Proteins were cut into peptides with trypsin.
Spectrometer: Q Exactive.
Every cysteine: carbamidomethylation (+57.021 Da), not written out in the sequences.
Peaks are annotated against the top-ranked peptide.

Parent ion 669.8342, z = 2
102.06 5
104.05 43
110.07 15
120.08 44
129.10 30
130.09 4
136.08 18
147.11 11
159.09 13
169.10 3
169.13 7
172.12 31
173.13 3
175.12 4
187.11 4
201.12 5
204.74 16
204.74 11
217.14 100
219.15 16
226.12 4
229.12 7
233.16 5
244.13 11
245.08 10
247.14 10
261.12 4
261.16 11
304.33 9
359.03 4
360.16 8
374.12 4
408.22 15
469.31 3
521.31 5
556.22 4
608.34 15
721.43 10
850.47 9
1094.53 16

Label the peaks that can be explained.
y1 +K (147.11), y2 +N (261.16), y3 +F (408.22), y4 +L (521.31), y5 +S (608.34), y6 +I (721.43), y7 +E (850.47), y9 +DE (1094.53), b3 +MLD (360.16), y1-H2O (129.10), y1-NH3 (130.09), y2-NH3 (244.13), a2 (217.14), internal IS-CO (173.13), internal IS (201.12), internal LD (229.12), internal DE (245.08), internal DEE (374.12), immonium E (102.06), immonium M (104.05), immonium F (120.08)

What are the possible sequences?
MLDEEISLFNK - secure

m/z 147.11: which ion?
Ion: y1. m/z: 147.11. Corresponds to the last residue (K), charge 1+.

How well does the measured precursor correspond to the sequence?
The calculated m/z equals 669.8341; accordingly, the error equals +0.1 ppm.